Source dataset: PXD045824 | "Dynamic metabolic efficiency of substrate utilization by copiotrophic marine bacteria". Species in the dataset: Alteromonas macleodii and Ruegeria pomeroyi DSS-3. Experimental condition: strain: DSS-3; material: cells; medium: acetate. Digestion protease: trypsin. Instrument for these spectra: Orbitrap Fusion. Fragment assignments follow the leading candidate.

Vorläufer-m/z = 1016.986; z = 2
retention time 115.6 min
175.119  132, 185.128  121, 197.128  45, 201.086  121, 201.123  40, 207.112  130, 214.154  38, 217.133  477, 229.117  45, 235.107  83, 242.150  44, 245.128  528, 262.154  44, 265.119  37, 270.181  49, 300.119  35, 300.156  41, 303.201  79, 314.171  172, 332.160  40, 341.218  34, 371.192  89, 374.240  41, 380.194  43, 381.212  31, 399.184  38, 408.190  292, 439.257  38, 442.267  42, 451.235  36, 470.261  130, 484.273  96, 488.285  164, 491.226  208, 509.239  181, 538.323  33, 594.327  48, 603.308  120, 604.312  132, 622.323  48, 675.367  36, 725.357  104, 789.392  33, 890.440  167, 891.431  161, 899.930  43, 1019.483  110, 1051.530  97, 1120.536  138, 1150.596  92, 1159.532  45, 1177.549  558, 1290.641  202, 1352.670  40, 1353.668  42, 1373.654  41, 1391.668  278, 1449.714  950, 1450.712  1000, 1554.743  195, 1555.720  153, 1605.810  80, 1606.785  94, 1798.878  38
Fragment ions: y3 +GVK 303.201, y4 +A 374.240, y5 +N 488.285, y6 +D 603.308, y7 +W 789.392, y8 +T 890.440, y9 +E 1019.483, y10 +T 1120.536, y11 +G 1177.549, y12 +L 1290.641, y13 +T 1391.668, y14 +Y 1554.743, y16 +PF 1798.878, y16^2 899.930, b2 +AY 235.107, b3 +P 332.160, y11-H2O 1159.532, y13-H2O 1373.654, y16-NH3^2 891.431, a2 207.112, internal-YPF 408.190, internal-PFYT 509.239, internal-PFYTL 622.323
Potential peptides:
#1 AYPFYTLGTETWDNAGVK	99%
Modifications: none
Bonds covered: 14 of 17
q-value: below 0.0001
From protein: Amidohydrolase domain protein (SPOA0316, Q5LKR5)
Protein positions: 271-288
Measured neutral mass: 2031.957 Da
Order taken from the database: A1-Y2, G16-K18
Likely also present: LAELGVPSDVSC(cam)ANFILAR/2 at m/z 1016.53, with y1 175.119, b2 185.128, b3 314.171, b5 484.273, y9 1051.530, y12 1352.670, y13 1449.714, y15 1605.810